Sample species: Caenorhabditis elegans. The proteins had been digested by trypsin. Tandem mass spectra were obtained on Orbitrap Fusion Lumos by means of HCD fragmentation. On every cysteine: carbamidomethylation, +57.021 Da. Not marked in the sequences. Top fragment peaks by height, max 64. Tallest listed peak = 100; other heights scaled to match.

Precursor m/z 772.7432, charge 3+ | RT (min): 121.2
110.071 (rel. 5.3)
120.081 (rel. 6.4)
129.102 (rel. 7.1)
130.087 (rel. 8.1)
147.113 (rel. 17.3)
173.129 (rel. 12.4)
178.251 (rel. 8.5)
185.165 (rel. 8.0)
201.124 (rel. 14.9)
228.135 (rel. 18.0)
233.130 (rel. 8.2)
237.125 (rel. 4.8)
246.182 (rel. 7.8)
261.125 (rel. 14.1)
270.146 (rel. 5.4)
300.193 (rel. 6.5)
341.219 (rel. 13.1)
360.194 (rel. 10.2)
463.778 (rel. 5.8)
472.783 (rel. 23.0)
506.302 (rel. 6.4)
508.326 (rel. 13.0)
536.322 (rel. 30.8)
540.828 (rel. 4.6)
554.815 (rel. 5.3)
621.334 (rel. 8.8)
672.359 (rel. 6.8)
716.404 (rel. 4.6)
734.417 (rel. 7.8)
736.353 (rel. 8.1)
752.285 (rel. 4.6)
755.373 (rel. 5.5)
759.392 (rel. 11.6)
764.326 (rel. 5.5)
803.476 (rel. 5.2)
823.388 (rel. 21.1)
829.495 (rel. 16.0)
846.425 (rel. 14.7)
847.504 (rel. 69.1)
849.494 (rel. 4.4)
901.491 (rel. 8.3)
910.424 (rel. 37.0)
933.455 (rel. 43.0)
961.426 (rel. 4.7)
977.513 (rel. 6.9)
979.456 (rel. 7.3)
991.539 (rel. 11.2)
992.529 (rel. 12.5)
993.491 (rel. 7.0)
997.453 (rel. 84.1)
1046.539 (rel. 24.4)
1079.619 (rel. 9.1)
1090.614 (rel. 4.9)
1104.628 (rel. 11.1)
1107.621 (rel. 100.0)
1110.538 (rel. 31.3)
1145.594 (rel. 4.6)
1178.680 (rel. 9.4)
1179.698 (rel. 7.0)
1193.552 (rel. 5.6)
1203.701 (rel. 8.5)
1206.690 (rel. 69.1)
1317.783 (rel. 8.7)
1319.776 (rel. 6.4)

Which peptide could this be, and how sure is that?
SLVVHPTLPYVISSSDDM[Oxidation]LVK
Match confidence: firm

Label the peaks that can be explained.
110.071 Imm-H | 129.102 y1-H2O+ | 130.087 y1-NH3+ | 147.113 y1+ | 173.129 a2+ | 201.124 b2+ | 233.130 int. PY-CO | 246.182 y2+ | 261.125 int. PY | 300.193 b3+ | 360.194 int. PYV | 463.778 b9-H2O++ | 472.783 b9++ | 506.302 y4+ | 508.326 a5+ | 536.322 b5+ | 621.334 y5+ | 672.359 y6-CH4SO+ | 716.404 b7-H2O+ | 734.417 b7+ | 736.353 y6+ | 759.392 y7-CH4SO+ | 823.388 y7+ | 829.495 b8-H2O+ | 846.425 y8-CH4SO+ | 847.504 b8+ | 910.424 y8+ | 933.455 y9-CH4SO+ | 997.453 y9+ | 1046.539 y10-CH4SO+ | 1107.621 b10+ | 1110.538 y10+ | 1206.690 b11+ | 1319.776 b12+

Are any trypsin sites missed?
No missed cleavages.

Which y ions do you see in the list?
y1, y2, y4, y5, y6, y7, y8, y9 and y10.